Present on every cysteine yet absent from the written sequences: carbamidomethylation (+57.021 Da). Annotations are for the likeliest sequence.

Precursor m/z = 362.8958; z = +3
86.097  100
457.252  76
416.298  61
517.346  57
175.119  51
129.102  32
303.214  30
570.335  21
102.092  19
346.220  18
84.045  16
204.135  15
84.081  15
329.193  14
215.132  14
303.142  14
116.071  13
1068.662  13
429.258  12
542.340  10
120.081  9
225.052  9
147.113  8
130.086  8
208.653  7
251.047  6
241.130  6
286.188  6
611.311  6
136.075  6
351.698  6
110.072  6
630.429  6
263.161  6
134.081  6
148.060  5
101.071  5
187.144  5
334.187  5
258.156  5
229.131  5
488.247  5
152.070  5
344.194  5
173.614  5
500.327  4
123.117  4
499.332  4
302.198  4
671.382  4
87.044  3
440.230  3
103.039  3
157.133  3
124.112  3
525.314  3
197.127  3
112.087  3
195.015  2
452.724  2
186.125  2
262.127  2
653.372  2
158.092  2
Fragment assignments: 175.119 y1; 303.214 y2; 416.298 y3; 208.653 y3^2; 517.346 y4; 630.429 y5; 258.156 b2; 329.193 b3; 457.252 b4; 229.131 b4^2; 570.335 b5; 671.382 b6; 158.092 y1-NH3; 286.188 y2-NH3; 499.332 y4-H2O; 241.130 b2-NH3; 440.230 b4-NH3; 653.372 b6-H2O; 429.258 a4; 542.340 a5; 84.045 immonium Q-NH3; 84.081 immonium K-NH3; 86.097 immonium L/I; 101.071 immonium Q; 112.087 immonium R-NH3
Possible identities:
1. TRAQLTLKR [99%]
Mods: none
Theoretical neutral mass: 1085.6669 Da
Intensity explained: 64%
Backbone bonds with an ion: 7 of 8

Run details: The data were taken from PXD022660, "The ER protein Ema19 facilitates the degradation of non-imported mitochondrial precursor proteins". The study's record names Chlamydomonas reinhardtii and Saccharomyces cerevisiae. The study asks how the ER membrane protein Ema19 affects the fate of mitochondrial precursor proteins that fail to be imported in yeast. Conditions of this sample: material: cell lysate; medium: full medium with 2% glucose; extract: GFP-Trap co-immunoprecipitation, on-bead tryptic digest. The protease here was trypsin. Mass spectrometer: Q Exactive HF. The peak lists were processed by MaxQuant, which moves fragments of known charge to their 1+ m/z.